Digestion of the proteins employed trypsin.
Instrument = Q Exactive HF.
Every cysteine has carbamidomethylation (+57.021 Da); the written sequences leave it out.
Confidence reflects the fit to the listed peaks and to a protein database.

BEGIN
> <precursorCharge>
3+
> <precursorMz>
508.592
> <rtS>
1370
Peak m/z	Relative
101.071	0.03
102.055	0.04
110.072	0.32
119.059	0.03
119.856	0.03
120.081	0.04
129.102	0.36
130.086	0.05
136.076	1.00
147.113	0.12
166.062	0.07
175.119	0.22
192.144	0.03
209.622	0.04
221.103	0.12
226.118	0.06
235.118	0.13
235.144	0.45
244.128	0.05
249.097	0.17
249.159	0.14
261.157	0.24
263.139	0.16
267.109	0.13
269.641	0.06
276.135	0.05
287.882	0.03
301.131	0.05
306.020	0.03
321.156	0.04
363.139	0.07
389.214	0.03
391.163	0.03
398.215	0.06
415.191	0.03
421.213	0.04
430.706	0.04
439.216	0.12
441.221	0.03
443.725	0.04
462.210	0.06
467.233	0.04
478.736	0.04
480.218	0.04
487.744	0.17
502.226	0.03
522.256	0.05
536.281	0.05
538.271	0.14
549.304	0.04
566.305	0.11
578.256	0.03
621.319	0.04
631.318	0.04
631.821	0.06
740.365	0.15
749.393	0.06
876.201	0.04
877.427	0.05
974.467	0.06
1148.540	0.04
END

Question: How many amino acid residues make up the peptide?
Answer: 14 amino acid residues.

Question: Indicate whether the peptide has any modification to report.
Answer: No modification to report.

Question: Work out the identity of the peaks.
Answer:
110.07: imm(H)
129.10: y1-H2O
130.09: y1-NH3
136.08: imm(Y)
147.11: y1
235.12: int(PH)
235.14: a2
244.13: y2-NH3
261.16: y2
263.14: b2
398.22: y3
421.21: y12+++
430.71: y8-NH3++
439.22: y8++
478.74: y9-H2O++
487.74: y9++
522.26: y10-H2O++
566.31: y5
631.32: y12++
631.82: y12++ isotope
740.37: y7
877.43: y8
974.47: y9
1148.54: y11

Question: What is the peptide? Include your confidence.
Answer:
1) VYISSPHSSPAHNK (confidence 99%)